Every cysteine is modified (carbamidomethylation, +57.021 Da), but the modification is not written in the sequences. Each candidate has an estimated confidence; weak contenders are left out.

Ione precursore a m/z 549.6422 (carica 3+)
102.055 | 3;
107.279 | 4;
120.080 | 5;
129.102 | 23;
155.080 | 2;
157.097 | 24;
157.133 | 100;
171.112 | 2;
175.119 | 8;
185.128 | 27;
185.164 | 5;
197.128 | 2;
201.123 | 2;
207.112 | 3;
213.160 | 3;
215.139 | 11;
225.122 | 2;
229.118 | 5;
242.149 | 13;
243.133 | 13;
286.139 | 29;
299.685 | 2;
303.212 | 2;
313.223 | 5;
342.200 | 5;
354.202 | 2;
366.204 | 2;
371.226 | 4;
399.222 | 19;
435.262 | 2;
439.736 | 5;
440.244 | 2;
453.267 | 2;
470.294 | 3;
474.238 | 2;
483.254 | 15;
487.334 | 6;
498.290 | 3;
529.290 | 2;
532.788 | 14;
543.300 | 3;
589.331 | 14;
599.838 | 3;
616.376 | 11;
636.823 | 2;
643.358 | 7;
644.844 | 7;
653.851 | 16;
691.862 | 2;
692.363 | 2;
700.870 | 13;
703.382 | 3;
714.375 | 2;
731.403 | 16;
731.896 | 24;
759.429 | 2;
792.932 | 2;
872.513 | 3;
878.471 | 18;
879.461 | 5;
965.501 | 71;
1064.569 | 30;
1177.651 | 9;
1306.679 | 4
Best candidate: AIGVELVSFDEALKR (almost certain)
Modifications: none | Monoisotopic mass: 1645.9039 Da | Precursor mass error: +0.5 ppm | Matched intensity: 88% | Bond coverage: 12 of 14 | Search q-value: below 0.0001 | Protein match: D-3-phosphoglycerate dehydrogenase (AXG93_1333s1150, A0A176WQX5) | Protein positions: 268-282 | Observed mass: 1645.905 Da
Annotation:
  102.055 imm. E
  120.080 imm. F
  129.102 internal GV-CO
  157.097 internal GV
  157.133 a2
  171.112 internal IG
  175.119 y1
  185.128 b2
  185.164 internal LV-CO
  201.123 internal VE-CO
  213.160 internal LV
  215.139 internal EL-CO
  225.122 internal EL-H2O
  229.118 internal VE
  242.149 b3
  243.133 internal EL
  286.139 internal GVE
  299.685 y5-H2O++
  303.212 y2
  313.223 internal ALK
  342.200 internal VEL
  366.204 y6++
  399.222 internal IGVE
  439.736 y7++
  483.254 y8++
  487.334 y4
  532.788 y9++
  589.331 y10++
  616.376 y5
  644.844 y11-H2O++
  653.851 y11++
  703.382 y12++
  714.375 y6-NH3
  731.403 y6
  731.896 y13++
  878.471 y7
  965.501 y8
  1064.569 y9
  1177.651 y10

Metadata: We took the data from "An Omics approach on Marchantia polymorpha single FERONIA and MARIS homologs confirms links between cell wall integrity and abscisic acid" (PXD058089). In terms of species, the sample is from Marchantia polymorpha. Experimental condition: run type: fraction series; material: thallus with rhizoids; pooled conditions: Tak-1, Tak-2, Mpfer-1, Mpmri-1; extract: strong cation exchange fractionation; fraction: SCX fraction 8. enzyme=trypsin. Tandem mass spectra were obtained on Q Exactive Plus by means of HCD fragmentation.